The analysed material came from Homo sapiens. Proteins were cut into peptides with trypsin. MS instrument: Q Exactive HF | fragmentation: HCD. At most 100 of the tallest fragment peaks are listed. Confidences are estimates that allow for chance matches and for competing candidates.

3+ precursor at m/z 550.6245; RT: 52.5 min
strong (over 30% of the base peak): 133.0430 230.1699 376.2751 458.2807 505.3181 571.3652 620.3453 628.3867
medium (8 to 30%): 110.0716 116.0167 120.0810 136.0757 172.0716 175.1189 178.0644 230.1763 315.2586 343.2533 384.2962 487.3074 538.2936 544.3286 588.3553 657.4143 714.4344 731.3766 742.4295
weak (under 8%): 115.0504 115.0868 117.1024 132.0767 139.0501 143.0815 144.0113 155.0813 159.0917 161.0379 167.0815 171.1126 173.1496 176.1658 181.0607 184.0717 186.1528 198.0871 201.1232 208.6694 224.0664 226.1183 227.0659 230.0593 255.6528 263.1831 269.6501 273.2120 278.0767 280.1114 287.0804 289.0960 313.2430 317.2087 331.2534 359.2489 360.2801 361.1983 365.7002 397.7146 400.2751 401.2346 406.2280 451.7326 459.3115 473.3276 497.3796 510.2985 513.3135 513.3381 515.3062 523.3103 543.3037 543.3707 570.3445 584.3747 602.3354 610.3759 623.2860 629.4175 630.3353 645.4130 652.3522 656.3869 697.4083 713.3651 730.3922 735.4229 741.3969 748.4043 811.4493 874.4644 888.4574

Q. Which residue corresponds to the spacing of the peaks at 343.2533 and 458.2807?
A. For a gap of 115.0274, the match is aspartate (D), with residue mass 115.0269.

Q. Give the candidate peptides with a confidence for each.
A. [TMT6plex]-IDLGNC[Carbamidomethyl]QDEK[TMT6plex]
Match probability: 99%

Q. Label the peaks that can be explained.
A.
y1	376.2751
y2	505.3181
y3	620.3453
y4	748.4043
b1	343.2533
b2	458.2807
b3	571.3652
b4	628.3867
b5	742.4295
y1-17	359.2489
y2-18	487.3074
y3-18	602.3354
y4-18	730.3922
y4-17	731.3766
y4-18^2	365.7002
b4-18	610.3759
a1	315.2586
a3	543.3707
a5	714.4344
int LG	171.1126
int GN	172.0716
int C[Carbamidomethyl]Q	289.0960
immonium C(cam)	133.0430
intact tag	230.1699